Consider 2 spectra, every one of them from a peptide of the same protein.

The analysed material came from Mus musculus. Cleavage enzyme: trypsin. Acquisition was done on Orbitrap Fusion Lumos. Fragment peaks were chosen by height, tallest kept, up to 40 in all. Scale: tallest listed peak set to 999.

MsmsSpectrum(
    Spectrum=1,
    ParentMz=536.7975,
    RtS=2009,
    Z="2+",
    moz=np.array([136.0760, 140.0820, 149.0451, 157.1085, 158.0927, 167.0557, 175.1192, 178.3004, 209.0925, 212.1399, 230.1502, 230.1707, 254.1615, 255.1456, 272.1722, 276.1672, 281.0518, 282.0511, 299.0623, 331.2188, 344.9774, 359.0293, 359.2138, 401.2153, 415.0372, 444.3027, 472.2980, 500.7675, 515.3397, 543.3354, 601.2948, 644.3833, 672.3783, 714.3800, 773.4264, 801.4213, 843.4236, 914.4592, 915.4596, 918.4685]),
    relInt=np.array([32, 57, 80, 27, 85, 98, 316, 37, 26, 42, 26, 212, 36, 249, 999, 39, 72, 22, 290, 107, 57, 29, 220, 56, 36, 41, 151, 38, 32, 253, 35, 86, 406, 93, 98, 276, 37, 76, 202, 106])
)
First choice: (tmt)-EIAEEPR
Certainty: 99%
Labelled peaks:
175.1192 → y(1)
272.1722 → y(2)
401.2153 → y(3)
601.2948 → y(5)
714.3800 → y(6)
359.2138 → b(1)
472.2980 → b(2)
543.3354 → b(3)
672.3783 → b(4)
801.4213 → b(5)
157.1085 → y(1)-H2O
158.0927 → y(1)-NH3
254.1615 → y(2)-H2O
255.1456 → y(2)-NH3
331.2188 → a(1)
444.3027 → a(2)
515.3397 → a(3)
644.3833 → a(4)
773.4264 → a(5)
230.1707 → whole tag

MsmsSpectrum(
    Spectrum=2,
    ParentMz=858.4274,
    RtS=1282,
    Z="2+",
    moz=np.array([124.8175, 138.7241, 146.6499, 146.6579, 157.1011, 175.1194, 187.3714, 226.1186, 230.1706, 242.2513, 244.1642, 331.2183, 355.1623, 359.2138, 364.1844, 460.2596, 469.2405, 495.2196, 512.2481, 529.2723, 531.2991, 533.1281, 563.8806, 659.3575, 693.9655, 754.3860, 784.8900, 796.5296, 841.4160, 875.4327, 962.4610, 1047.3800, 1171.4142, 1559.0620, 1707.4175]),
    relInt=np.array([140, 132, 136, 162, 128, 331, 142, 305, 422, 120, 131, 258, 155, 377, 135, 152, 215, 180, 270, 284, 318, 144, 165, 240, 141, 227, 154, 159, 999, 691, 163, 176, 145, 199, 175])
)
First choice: (tmt)-ETAQTDSPQPQER
Certainty: 99%
Labelled peaks:
175.1194 → y(1)
529.2723 → y(4)
754.3860 → y(6)
841.4160 → y(7)
359.2138 → b(1)
460.2596 → b(2)
531.2991 → b(3)
659.3575 → b(4)
875.4327 → b(6)
962.4610 → b(7)
512.2481 → y(4)-NH3
331.2183 → a(1)
226.1186 → PQ internal
355.1623 → PQE internal
230.1706 → whole tag

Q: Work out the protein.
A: Capping protein-inhibiting regulator of actin dynamics (Cracd, Q5PR69).

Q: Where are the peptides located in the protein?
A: EIAEEPR (534-540), ETAQTDSPQPQER (565-577).

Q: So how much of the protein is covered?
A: 20 of the 1291 residues, or 2%.